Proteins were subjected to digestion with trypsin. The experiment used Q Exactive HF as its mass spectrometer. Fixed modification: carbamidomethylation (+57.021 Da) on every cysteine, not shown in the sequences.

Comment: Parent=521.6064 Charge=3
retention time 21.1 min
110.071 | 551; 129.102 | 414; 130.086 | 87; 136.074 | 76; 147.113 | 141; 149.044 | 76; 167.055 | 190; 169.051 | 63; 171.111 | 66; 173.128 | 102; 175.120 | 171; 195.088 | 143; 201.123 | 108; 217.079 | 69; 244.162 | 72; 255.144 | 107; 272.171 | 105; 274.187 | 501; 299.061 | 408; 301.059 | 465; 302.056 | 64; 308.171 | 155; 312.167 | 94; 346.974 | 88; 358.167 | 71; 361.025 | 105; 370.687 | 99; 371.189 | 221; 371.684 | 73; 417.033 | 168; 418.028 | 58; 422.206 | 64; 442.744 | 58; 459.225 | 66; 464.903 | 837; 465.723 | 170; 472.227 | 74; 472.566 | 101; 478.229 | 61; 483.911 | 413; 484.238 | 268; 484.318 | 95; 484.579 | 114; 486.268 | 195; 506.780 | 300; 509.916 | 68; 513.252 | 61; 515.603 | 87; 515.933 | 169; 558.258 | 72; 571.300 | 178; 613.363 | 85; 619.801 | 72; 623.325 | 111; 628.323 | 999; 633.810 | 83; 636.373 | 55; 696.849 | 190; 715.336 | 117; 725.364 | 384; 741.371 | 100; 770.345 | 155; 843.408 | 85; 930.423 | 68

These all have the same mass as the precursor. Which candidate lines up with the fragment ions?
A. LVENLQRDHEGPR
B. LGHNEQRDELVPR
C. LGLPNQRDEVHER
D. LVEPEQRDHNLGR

B (LGHNEQRDELVPR).

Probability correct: 99%
Peak assignments: [(110.071, "immonium H"), (171.111, "b2"), (175.120, "y1"), (255.144, "y2-NH3"), (272.171, "y2"), (308.171, "b3"), (442.744, "y7²⁺"), (464.903, "y11³⁺"), (483.911, "y12³⁺"), (484.318, "y4"), (506.780, "y8²⁺"), (515.603, "precursor-H2O³⁺"), (515.933, "precursor-NH3³⁺"), (571.300, "y9²⁺"), (613.363, "y5"), (619.801, "y10-NH3²⁺"), (628.323, "y10²⁺"), (696.849, "y11²⁺"), (725.364, "y12²⁺")]